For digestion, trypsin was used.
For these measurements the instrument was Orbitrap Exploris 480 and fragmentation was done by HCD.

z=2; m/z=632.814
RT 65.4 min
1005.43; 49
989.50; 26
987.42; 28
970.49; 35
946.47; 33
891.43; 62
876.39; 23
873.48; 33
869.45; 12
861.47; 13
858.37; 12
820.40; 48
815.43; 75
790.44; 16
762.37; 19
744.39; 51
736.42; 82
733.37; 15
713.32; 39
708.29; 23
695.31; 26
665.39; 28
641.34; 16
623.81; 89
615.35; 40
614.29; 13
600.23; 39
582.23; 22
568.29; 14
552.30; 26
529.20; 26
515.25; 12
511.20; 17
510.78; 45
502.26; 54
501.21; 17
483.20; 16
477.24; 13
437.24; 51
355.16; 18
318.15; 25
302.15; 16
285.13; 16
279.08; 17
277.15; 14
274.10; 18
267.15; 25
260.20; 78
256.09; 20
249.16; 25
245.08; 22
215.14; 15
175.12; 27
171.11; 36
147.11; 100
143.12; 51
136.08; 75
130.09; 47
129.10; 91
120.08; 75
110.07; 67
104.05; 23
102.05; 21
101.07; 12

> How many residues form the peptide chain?
10 residues.

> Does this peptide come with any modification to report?
The answer is no.

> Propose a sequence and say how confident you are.
* EDFHAIYELK, almost certain, 99%

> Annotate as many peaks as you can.
147.11 y1, 129.10 y1-H2O, 623.81 parent-H2O^2, 736.42 y6, 260.20 y2, 136.08 imm(Y), 120.08 imm(F), 110.07 imm(H), 502.26 y8-NH3^2, 437.24 y7^2, 1005.43 b8, 130.09 y1-NH3, 510.78 y8^2, 713.32 b6, 873.48 y7, 665.39 y5, 987.42 b8-H2O, 529.20 b4, 695.31 b6-H2O, 552.30 y4, 249.16 internal IY-CO, 876.39 b7, 582.23 b5-H2O, 245.08 b2, 102.05 a1, 501.21 a4, 511.20 b4-H2O, 285.13 internal FH, 277.15 internal IY, 568.29 y9^2, 477.24 internal AIYE, 858.37 b7-H2O

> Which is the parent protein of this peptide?
DUF4988 domain-containing protein (DWX27_08200, A0A412P9Z9, Bacteroides intestinalis), residues 553 to 562 (not unique: other genes encoding it, 3).

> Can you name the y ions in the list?
y1, y2, y4, y5, y6, y7, y8 and y9.

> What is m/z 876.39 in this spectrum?
The ion at m/z 876.39 is b7, corresponding to the first 7 residues (EDFHAIY), charge 1+.

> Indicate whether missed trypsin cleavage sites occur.
Missed cleavages: none.